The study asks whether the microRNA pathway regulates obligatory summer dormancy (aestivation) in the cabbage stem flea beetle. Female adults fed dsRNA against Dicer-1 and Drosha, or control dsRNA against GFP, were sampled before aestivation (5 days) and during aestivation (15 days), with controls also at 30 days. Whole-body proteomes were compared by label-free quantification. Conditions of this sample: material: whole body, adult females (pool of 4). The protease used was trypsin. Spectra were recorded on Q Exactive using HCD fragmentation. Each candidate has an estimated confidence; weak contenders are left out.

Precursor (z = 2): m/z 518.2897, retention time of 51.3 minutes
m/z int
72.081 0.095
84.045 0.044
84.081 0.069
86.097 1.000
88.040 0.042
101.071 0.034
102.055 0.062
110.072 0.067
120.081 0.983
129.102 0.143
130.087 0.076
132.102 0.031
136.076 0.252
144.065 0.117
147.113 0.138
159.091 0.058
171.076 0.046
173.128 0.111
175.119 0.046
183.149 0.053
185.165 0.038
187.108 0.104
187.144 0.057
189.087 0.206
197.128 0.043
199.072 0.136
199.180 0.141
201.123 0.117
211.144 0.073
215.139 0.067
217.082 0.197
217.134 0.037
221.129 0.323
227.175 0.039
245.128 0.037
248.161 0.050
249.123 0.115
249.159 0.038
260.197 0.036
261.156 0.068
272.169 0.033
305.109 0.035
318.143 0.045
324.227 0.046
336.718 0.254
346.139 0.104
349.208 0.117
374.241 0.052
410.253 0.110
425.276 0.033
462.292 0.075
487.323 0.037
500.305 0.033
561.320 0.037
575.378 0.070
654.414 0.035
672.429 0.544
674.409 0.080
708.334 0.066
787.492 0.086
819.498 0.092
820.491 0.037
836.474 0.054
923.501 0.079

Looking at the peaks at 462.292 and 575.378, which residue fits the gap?
Spacing 113.086 -> leucine or isoleucine (L/I), residue mass 113.084.

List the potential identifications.
DTFPLLTTK, probability 0.99

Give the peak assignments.
immonium K-NH3 (84.08), immonium L/I (86.10), a1 (88.04), immonium F (120.08), y1-H2O (129.10), y1-NH3 (130.09), y1 (147.11), int(PL-CO) (183.15), int(LT-CO) (187.14), a2 (189.09), int(LT-H2O) (197.13), b2-H2O (199.07), int(LL-CO) (199.18), int(PL) (211.14), int(LT) (215.14), b2 (217.08), int(FP-CO) (217.13), int(TF-CO) (221.13), int(LL) (227.18), int(FP) (245.13), y2 (248.16), int(TF) (249.12), int(PLL) (324.23), y6++ (336.72), b3-H2O (346.14), y3 (349.21), y7++ (410.25), int(PLLT) (425.28), y4 (462.29), y5 (575.38), y6-H2O (654.41), y6 (672.43), y7 (819.50)